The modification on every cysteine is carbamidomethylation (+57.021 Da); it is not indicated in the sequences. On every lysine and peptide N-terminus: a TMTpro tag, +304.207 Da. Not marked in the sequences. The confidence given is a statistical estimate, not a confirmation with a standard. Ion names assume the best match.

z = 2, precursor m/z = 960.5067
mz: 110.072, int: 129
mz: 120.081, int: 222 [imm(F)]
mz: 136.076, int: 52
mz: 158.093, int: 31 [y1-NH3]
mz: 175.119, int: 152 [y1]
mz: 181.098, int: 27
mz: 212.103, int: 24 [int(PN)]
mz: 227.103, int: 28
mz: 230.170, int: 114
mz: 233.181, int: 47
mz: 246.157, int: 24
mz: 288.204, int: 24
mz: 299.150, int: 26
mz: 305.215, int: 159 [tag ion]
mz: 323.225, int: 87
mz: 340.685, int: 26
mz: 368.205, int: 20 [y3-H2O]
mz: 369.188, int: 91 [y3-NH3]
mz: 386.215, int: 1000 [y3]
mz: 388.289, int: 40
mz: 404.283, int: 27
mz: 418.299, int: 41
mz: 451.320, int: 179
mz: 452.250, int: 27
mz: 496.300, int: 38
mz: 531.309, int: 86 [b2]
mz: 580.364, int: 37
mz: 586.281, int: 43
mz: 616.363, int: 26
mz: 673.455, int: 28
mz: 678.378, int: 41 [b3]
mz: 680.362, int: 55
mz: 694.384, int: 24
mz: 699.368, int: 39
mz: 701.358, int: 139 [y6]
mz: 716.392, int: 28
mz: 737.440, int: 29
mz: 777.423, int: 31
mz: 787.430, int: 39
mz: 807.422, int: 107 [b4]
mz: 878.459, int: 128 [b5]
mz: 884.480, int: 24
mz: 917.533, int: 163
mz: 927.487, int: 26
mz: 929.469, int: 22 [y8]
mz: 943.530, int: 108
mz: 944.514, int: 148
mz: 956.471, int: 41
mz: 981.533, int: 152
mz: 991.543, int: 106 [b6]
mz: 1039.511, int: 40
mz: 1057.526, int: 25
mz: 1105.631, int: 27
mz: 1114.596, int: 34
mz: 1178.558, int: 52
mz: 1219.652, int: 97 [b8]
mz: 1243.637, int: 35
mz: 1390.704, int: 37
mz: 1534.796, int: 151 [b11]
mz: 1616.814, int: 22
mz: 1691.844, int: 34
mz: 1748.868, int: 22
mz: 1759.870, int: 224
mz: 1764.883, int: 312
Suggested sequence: PEFEAILDTVDPNR
Conf.: high, 99%
Lower-ranked matches: none
Modifications: only the fixed ones; Theoretical neutral mass: 1918.9961 Da; Bonds covered: 8 of 13; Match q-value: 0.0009; Protein: Spectrin alpha chain, non-erythrocytic 1 (SPTAN1, A0A9F2WB58); Location: 2407-2420; Protein's organism: Python bivittatus; Stretches of unproven order: P1-E2, L7-D8, T9-D11, P12-N13

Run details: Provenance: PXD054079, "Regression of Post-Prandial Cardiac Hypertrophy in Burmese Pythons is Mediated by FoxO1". Organism: Python bivittatus. The sample: material: heart ventricle tissue; mixed: pooled feeding timepoints (TMT multiplex). The sample was digested using trypsin. Data were collected on Q Exactive HF-X. The peak lists were processed by MaxQuant, which moves fragments of known charge to their 1+ m/z.